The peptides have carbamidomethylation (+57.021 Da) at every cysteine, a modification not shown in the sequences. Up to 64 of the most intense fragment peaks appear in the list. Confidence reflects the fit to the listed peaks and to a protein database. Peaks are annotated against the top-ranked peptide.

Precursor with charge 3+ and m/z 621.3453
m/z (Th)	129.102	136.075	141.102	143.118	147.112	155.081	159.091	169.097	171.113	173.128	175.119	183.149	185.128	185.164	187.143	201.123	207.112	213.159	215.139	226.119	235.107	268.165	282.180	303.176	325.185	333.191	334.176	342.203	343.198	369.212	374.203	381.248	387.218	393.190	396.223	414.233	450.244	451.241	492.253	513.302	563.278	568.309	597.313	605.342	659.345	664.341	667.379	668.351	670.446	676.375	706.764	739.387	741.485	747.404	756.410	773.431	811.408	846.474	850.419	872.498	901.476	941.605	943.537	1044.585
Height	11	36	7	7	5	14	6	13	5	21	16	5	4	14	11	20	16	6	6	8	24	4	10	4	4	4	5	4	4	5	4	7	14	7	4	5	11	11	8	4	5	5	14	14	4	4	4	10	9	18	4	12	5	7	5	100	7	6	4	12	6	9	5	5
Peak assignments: 136.075 immonium Y | 141.102 PA-CO internal | 143.118 AV-CO internal | 169.097 PA internal | 171.113 AV internal | 175.119 y1 | 185.128 AL internal | 185.164 LV-CO internal | 207.112 a2 | 213.159 LV internal | 235.107 b2 | 268.165 AVP internal | 282.180 PAL internal | 303.176 y5^2 | 334.176 b3 | 343.198 ASAL internal | 369.212 TAVP internal | 381.248 VPAL internal | 387.218 y7^2 | 393.190 y3 | 563.278 b6 | 605.342 y5 | 659.345 y6-NH3 | 676.375 b7 | 747.404 b8 | 756.410 y7-NH3 | 773.431 y7 | 872.498 y8 | 901.476 b10-H2O | 943.537 y9 | 1044.585 y10
Top candidate: YAVASALAATAVPALVMSR (0.99)
Mods: none
Share of listed intensity explained: 60%
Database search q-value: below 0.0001
Measured neutral mass: 1861.014 Da
Residues the ladder does not order: Y1-A2, A4-A6, P13-A14, L15-V16, M17-S18

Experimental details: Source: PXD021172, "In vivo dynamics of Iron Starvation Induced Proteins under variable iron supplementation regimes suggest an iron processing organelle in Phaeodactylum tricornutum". Sample source (organism): Phaeodactylum tricornutum. Sample details: material: cells. The digesting enzyme was trypsin. The mass spectrometer was Q Exactive Plus.